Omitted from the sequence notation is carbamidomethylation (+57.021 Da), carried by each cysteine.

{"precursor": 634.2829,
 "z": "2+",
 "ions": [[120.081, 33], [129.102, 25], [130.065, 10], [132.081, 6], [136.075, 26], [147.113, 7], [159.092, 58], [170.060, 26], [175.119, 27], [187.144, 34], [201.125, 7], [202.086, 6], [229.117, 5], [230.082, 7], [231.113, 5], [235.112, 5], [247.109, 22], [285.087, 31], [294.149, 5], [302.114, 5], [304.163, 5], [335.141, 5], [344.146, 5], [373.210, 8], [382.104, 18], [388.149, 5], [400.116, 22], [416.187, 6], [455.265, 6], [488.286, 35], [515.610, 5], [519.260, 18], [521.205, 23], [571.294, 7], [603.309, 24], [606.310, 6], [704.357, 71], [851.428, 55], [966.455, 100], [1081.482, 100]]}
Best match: WDDFTDALER
Confidence: 0.99
Modified residues: none
Elemental formula: C56H78N14O20
Bonds covered: 8 of 9
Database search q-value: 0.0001
Peak annotations: 120.081 [immonium F], 159.092 [immonium W], 175.119 [y1], 302.114 [b2], 304.163 [y2], 488.286 [y4], 603.309 [y5], 704.357 [y6], 851.428 [y7], 966.455 [y8], 1081.482 [y9]

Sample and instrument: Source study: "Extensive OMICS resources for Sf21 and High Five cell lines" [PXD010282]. The study's record names Spodoptera frugiperda and Trichoplusia ni. Cleavage enzyme: trypsin. Multiply charged fragments may be listed at their singly charged m/z, since the data were charge-deconvoluted.